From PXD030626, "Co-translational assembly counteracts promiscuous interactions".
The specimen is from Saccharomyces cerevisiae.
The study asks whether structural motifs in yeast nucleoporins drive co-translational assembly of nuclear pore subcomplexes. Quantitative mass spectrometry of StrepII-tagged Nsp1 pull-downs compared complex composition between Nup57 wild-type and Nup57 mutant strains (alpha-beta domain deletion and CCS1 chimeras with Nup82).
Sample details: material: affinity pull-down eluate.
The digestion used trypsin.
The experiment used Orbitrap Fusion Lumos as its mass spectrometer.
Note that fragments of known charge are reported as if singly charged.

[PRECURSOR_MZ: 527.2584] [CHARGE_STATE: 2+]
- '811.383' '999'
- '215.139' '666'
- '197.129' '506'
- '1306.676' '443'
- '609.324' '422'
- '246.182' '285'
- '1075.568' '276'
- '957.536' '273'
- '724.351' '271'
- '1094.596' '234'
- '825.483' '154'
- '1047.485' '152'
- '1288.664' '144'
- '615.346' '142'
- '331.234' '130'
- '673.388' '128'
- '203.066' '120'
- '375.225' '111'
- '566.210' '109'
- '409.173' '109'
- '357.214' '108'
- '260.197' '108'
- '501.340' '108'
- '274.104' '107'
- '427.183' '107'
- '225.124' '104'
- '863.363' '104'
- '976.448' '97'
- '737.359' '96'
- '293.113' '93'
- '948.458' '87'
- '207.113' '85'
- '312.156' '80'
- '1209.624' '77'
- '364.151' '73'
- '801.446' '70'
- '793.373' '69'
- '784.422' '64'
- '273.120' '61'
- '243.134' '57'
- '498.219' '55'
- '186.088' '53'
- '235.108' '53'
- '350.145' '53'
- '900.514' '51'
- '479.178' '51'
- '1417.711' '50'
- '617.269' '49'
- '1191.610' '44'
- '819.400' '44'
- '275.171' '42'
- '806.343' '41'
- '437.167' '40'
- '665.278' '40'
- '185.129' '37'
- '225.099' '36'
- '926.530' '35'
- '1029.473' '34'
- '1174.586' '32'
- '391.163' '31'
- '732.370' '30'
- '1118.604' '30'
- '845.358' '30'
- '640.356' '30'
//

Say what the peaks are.
246.182 y2
375.225 y3
609.324 y5
724.351 y6
811.383 y7
243.134 b2
357.214 y3-H2O
793.373 y7-H2O
225.124 b2-H2O
312.156 b3-H2O
427.183 b4-H2O
498.219 b5-H2O
215.139 a2
274.104 int(SDA)
364.151 int(AYE)
437.167 int(SDAY)
479.178 int(DAYE)

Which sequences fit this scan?
EISDAYEVK (prob. 99%)

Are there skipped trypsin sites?
The peptide contains none.

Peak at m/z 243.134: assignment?
The peak at m/z 243.134 is assigned to b2, which represents the first 2 residues (EI), charge 1+.

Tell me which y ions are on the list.
y2, y3, y5, y6 and y7.